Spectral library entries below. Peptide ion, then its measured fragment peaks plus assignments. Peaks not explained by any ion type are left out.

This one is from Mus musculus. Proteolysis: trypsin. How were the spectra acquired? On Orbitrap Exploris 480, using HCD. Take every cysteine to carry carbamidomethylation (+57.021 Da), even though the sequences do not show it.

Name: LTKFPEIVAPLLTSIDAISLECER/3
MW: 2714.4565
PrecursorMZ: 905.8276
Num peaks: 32
120.080 8 F immonium
173.128 7 int(SI-CO)
175.119 15 y1
183.149 25 int(PL-CO)
201.123 6 int(SI)
211.144 29 int(PL)
227.102 18 int(PE)
282.181 8 int(APL)
324.228 15 int(PLL)
340.187 15 int(PEI)
425.276 7 int(PLLT)
439.255 9 int(PEIV)
464.191 19 y3
472.292 6 b4-H2O
490.303 19 b4
500.297 7 b9++
510.292 10 int(PEIVA)
548.824 7 b10++
593.233 26 y4
706.316 28 y5
716.400 8 b6
793.348 100 y6
829.481 14 b7
928.553 13 b8
977.471 48 y8
999.587 28 b9
1092.499 87 y9
1205.581 22 y10
1209.725 17 b11
1292.614 28 y11
1393.664 29 y12
1506.747 8 y13
How sure: 99%

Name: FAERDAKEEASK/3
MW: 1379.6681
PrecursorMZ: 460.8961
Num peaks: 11
120.081 70 F immonium
129.102 100 y1-H2O
130.086 28 y1-NH3
147.113 33 y1
191.117 9 a2
234.146 11 y2
305.184 8 y3
381.702 10 y7++
563.266 16 y5
617.303 27 y11++
619.284 24 b5
How sure: 99%

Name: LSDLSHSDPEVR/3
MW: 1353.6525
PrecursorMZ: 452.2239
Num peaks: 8
110.071 72 H immonium
173.128 17 a2
175.119 46 y1
201.123 100 b2
274.187 38 y2
420.201 17 y7++
500.282 98 y4
702.347 25 y6
How sure: 99%

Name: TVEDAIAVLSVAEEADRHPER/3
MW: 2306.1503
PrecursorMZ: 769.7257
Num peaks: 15
110.071 24 H immonium
173.128 100 a2
175.119 29 y1
201.123 37 b2
316.113 9 int(EDA)
694.371 19 y5
698.333 14 y12++
754.875 18 y13++
804.411 26 y14++
839.929 65 y15++
896.473 36 y16++
931.989 27 y17++
989.503 32 y18++
1045.018 12 y19-H2O++
1054.028 84 y19++
How sure: 99%